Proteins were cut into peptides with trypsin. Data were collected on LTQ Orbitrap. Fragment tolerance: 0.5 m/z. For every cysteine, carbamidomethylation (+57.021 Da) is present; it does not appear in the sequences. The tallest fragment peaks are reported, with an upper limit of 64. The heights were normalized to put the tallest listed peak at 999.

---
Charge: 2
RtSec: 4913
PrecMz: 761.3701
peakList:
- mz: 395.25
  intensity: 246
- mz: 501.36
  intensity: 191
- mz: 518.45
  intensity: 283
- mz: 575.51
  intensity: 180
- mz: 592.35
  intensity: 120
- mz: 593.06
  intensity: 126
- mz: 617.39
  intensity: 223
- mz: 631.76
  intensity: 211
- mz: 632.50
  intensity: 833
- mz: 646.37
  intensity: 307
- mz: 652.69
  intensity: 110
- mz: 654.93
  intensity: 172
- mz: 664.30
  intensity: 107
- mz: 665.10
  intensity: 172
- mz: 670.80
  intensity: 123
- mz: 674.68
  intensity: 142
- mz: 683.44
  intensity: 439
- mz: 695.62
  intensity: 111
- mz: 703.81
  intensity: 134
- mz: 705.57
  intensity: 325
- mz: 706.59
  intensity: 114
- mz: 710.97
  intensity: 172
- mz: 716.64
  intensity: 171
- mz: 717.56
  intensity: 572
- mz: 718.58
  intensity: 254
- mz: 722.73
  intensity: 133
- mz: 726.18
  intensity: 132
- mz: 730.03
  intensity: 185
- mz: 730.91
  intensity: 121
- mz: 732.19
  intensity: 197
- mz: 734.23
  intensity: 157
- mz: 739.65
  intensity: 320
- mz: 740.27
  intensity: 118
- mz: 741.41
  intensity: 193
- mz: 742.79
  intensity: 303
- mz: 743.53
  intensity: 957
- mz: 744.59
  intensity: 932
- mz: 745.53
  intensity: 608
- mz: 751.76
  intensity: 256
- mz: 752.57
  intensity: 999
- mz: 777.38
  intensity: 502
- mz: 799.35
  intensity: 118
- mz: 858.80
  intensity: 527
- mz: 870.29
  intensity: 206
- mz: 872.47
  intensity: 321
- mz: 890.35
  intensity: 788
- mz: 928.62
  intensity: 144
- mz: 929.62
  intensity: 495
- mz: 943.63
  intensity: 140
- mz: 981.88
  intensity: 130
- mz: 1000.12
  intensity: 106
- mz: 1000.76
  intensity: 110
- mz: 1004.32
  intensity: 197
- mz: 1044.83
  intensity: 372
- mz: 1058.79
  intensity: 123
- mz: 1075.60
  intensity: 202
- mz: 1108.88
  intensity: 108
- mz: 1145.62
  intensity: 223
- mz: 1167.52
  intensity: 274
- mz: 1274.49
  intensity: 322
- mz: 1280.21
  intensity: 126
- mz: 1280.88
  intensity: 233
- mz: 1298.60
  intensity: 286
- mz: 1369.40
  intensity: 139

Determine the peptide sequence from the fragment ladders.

The precursor sits at m/z 761.3701 with charge 2+, so the neutral mass is 1520.726 Da.

The y series is read from the C-terminus and starts from water plus a proton (19.018):
y? 518.45: +499.43 = a gap, left open
y? 632.50: +114.05 = N
y? 745.53: +113.03 = L/I
y? 858.80: +113.27 = L/I
y? 929.62: +70.82 = A
y? 1044.83: +115.21 = D
y? 1145.62: +100.79 = T
y? 1274.49: +128.87 = E
Spacing between the final y ion and MH+: 247.24 = a gap that fits C(+57.02) + S (order open)

With a proton (1.007) as the starting point, the b ladder from the N-terminus reads:
b? 593.06: +592.05 = a gap, left open
b? 664.30: +71.24 = A
b? 777.38: +113.08 = L/I
b? 890.35: +112.97 = L/I
b? 1004.32: +113.97 = N
b? 1298.60: +294.28 = a gap that fits F + F, or F + M(+15.99), or M + Y, or M(+15.99) + M(+15.99) (order open)
Final b -> MH+ less water: 205.12 = a gap, left open

Sequence with mass gaps: <gap 247.24>ETDALLN<gap 294.28><gap 205.12>. L = Leu or Ile.

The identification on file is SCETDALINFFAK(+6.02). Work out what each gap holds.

247.24 Da is SC(+57.02), whose residues add up to 247.063.
294.28 Da is FF, whose residues add up to 294.137.
205.12 Da is AK(+6.02), whose residues add up to 205.152.
Whole peptide: calculated 1520.728 Da, measured 1520.726.

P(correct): 99%
Peak identities: precursor-H2O 2+ (752.57); y_5 (632.50); b_8 (890.35); y_6 (745.53); y_7 (858.80); b_7 (777.38); y_8 (929.62); y_9 (1044.83); y_11 (1274.49); b_8-H2O (872.47); b_6-H2O (646.37); b_11 (1298.60); y_4 (518.45); y_10 (1145.62); b_9 (1004.32); y_4-NH3 (501.36); b_5 (593.06); b_6 (664.30)